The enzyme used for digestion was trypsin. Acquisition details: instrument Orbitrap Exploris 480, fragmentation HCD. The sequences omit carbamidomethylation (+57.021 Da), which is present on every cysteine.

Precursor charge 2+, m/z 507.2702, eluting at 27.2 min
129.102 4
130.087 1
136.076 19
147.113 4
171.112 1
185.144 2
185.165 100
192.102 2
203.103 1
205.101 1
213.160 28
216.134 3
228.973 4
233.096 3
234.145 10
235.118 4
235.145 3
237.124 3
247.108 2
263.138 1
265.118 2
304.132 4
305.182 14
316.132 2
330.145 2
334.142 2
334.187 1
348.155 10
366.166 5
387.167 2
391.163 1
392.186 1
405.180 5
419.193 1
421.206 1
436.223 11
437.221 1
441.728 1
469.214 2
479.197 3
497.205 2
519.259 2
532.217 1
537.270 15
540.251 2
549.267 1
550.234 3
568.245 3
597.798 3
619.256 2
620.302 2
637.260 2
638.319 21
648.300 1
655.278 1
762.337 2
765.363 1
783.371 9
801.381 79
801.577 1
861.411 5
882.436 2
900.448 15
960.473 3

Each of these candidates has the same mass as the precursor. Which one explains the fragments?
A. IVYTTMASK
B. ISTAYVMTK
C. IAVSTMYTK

Answer: A

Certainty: 0.99
Fragment ions: 129.102 is y1-H2O | 130.087 is y1-NH3 | 136.076 is immonium Y | 147.113 is y1 | 185.165 is a2 | 203.103 is internal TT | 205.101 is internal TM-CO | 213.160 is b2 | 216.134 is y2-H2O | 233.096 is internal TM | 234.145 is y2 | 235.145 is internal VY-CO | 237.124 is internal YT-CO | 247.108 is internal YT-H2O | 263.138 is internal VY | 265.118 is internal YT | 304.132 is internal TMA | 305.182 is y3 | 316.132 is internal TTM-H2O | 334.142 is internal TTM | 348.155 is internal YTT-H2O | 366.166 is internal YTT | 391.163 is internal TMAS | 392.186 is y7-H2O²⁺ | 405.180 is internal TTMA | 419.193 is y4-NH3 | 436.223 is y4 | 497.205 is internal YTTM | 519.259 is y5-H2O | 537.270 is y5 | 620.302 is y6-H2O | 638.319 is y6 | 783.371 is y7-H2O | 801.381 is y7 | 882.436 is y8-H2O | 900.448 is y8